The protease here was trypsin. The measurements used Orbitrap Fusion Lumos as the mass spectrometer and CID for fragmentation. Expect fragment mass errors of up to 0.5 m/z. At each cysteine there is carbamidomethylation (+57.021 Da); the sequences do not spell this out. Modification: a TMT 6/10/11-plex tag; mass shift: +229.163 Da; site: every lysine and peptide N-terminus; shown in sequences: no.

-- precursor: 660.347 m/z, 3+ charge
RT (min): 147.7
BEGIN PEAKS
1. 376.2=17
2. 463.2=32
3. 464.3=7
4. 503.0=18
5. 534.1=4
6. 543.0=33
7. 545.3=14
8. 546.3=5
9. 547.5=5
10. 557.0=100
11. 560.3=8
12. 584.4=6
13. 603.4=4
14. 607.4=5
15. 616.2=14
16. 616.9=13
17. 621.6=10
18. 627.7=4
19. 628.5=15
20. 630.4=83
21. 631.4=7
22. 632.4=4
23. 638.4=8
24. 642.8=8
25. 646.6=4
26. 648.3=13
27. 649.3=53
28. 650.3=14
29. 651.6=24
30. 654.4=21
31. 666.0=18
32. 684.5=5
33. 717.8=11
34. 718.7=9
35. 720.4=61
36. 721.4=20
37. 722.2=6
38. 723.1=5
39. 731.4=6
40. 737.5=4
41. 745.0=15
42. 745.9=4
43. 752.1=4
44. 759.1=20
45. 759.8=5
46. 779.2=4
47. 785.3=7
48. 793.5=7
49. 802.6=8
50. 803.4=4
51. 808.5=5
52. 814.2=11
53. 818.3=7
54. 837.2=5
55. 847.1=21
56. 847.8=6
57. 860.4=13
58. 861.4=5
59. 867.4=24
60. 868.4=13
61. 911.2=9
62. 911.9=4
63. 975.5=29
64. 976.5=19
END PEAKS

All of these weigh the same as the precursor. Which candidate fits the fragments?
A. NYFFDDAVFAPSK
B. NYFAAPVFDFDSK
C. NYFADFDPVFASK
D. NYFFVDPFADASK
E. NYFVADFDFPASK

D. Number of matched b and y ions: 6 for A, 5 for B, 6 for C, 8 for D and 6 for E.

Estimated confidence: firm
Annotation: y1 = 376.2; y2 = 463.2; y2 isotope = 464.3; b7^2+ = 557.0; b8^2+ = 630.4; y4 = 649.3; y4 isotope = 650.3; b9^2+ = 666.0; y5 = 720.4; y5 isotope = 721.4; b11^2+ = 759.1; y6 = 867.4; y6 isotope = 868.4